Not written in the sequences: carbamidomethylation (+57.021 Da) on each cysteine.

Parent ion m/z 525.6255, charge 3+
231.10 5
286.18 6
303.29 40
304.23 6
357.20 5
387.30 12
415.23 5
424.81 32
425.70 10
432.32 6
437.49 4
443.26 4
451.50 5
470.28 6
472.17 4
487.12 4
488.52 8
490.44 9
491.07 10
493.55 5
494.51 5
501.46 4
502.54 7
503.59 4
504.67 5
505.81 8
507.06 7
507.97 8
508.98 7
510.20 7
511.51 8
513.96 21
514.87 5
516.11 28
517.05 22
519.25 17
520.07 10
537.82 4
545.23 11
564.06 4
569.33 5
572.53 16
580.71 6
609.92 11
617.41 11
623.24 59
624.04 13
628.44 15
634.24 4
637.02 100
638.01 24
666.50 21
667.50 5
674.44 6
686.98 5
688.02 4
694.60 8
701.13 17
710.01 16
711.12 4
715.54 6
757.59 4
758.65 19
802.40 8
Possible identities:
1) RAELFRQELEQR - 0.99
Formula: C67H111N23O21
Mass error: +14.1 ppm
Matched intensity: 38%
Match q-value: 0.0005
Residues the ladder does not order: A2-E3, Q7-E8, Q11-R12
Labelled peaks: {"y2": 303.29, "y3": 432.32, "y4": 545.23, "y6": 802.40, "y9(2+)": 609.92, "y11(2+)": 710.01, "b3": 357.20, "b4": 470.28, "b5": 617.41, "b6(2+)": 387.30, "b8(2+)": 516.11, "b9(2+)": 572.53, "b10(2+)": 637.02, "b11(2+) or y11-H2O(2+)": 701.13}

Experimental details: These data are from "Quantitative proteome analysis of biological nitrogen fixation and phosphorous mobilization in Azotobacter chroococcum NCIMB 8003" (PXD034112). Conditions of this sample: organism: Azotobacter chroococcum; strain: NCIMB 8003; material: cells. Digestion of the proteins employed trypsin. Instrument and fragmentation method: Orbitrap Fusion, CID. MS2 resolution: low (0.5 m/z tolerance).